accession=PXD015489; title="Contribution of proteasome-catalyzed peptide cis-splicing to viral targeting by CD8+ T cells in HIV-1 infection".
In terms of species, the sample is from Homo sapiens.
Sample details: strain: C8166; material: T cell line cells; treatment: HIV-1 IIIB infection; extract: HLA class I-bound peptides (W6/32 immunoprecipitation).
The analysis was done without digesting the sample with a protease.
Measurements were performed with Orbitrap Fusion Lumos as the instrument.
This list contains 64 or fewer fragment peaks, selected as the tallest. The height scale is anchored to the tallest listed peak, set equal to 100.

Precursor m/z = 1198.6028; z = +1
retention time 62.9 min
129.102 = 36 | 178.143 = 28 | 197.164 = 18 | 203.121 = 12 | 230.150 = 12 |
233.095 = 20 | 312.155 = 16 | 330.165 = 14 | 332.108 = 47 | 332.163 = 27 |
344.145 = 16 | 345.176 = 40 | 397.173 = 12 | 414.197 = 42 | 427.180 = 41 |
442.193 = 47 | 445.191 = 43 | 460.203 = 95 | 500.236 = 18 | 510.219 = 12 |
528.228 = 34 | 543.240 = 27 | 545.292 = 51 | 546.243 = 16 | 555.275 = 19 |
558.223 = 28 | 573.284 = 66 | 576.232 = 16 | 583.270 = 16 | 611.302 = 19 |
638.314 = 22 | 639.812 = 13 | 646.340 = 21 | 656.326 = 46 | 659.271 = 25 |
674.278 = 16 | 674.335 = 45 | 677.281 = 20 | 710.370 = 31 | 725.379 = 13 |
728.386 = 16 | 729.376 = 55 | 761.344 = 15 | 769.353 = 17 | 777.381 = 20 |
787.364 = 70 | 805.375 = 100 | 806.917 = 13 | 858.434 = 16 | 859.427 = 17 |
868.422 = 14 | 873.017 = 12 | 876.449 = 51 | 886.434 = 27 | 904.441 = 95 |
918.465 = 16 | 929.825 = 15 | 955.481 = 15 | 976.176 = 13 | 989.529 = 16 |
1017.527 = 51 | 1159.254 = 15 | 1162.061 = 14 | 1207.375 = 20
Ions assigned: 230.150 b2, 312.155 int(DLT-H2O), 330.165 int(DLT), 332.108 int(TDD), 332.163 int(TMV), 344.145 int(DDL), 345.176 b3, 445.191 int(TDDL), 460.203 b4, 545.292 a5, 555.275 b5-H2O, 573.284 b5, 646.340 a6, 656.326 b6-H2O, 674.335 b6, 777.381 a7, 787.364 b7-H2O, 805.375 b7, 876.449 a8, 886.434 b8-H2O, 904.441 b8, 989.529 a9, 1017.527 b9
Candidates:
#1 KTDDLTMVLY, probability 0.99
Modifications: none; Chemical formula: C53H87N11O18S; Theoretical neutral mass: 1197.5951 Da; Error: +0.3 ppm; Explained intensity: 53%; Protein: Intermembrane lipid transfer protein VPS13A (VPS13A, Q96RL7); Protein's organism: Homo sapiens; Measured neutral mass: 1197.596 Da